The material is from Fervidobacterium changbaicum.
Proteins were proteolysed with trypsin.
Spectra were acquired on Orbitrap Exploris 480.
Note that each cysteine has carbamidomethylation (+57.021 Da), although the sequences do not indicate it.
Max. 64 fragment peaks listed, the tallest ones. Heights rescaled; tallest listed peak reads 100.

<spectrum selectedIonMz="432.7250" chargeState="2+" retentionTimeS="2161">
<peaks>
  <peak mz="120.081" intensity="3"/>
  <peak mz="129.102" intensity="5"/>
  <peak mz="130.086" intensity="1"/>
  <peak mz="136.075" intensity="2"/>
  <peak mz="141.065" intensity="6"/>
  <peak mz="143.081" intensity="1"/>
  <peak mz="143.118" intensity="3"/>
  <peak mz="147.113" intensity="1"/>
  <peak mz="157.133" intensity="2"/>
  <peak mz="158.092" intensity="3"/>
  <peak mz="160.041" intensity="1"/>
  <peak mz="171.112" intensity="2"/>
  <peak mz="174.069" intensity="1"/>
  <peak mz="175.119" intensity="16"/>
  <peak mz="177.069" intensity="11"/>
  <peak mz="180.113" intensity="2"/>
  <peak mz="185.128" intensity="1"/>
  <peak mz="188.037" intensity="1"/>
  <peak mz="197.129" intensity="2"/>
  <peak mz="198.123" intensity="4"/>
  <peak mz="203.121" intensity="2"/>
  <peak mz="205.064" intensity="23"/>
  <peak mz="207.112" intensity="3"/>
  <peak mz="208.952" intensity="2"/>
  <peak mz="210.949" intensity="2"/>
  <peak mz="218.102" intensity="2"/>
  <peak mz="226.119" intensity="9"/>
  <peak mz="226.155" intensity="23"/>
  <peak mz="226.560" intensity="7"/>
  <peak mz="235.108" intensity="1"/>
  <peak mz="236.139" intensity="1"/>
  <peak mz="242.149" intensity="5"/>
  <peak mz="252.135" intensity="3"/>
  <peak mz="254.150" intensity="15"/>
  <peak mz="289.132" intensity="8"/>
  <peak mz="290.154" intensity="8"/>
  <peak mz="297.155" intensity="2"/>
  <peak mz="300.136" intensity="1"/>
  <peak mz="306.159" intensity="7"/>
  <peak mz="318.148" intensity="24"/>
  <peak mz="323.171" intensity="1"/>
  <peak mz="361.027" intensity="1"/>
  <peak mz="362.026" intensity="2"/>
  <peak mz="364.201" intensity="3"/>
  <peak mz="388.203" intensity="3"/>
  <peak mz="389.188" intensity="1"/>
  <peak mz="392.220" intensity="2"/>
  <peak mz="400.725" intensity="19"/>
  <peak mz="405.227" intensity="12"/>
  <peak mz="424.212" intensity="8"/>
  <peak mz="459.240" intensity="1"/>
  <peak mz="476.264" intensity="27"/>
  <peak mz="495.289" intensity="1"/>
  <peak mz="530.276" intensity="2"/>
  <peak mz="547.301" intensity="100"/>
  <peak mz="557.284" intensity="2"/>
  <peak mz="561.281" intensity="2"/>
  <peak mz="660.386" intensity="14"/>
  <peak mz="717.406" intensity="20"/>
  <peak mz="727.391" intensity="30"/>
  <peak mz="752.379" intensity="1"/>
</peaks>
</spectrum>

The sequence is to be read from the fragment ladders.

A precursor at m/z 432.7250 with charge 2+ means a neutral mass of 863.435 Da.

Beginning at water plus a proton (19.018), read the y ions from the C-terminus:
y1 175.119: +156.101 = R
y2 306.159: +131.040 = M
y3 405.227: +99.068 = V
y4 476.264: +71.037 = A
y5 547.301: +71.037 = A
y6 660.386: +113.085 = L/I
y7 717.406: +57.020 = G
Step from the last y ion to MH+: 147.04 = M(+15.99)

b series, N-terminal residue first, counted from a proton (1.007):
b2 205.064: +204.057 = a mass that would fit G + M(+15.99)
b3 318.148: +113.084 = L/I
b4 389.188: +71.040 = A

The peptide assignment is M(+15.99)GIAAVMR, for which the calculated mass is 863.436 Da. These steps cannot tell L from I.

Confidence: confident, 99%
Ion assignments: 141.065 b_2-CH4SO, 143.081 internal AA, 143.118 internal GI-CO, 157.133 internal IA-CO, 158.092 y_1-NH3, 171.112 internal GI, 175.119 y_1, 177.069 a_2, 185.128 internal IA, 205.064 b_2, 242.149 internal GIA, 254.150 b_3-CH4SO, 289.132 y_2-NH3, 290.154 a_3, 300.136 b_3-H2O, 306.159 y_2, 318.148 b_3, 388.203 y_3-NH3, 389.188 b_4, 400.725 prec-CH4SO++, 405.227 y_3, 424.212 prec-NH3++, 459.240 y_4-NH3, 476.264 y_4, 495.289 b_6-CH4SO, 530.276 y_5-NH3, 547.301 y_5, 660.386 y_6, 717.406 y_7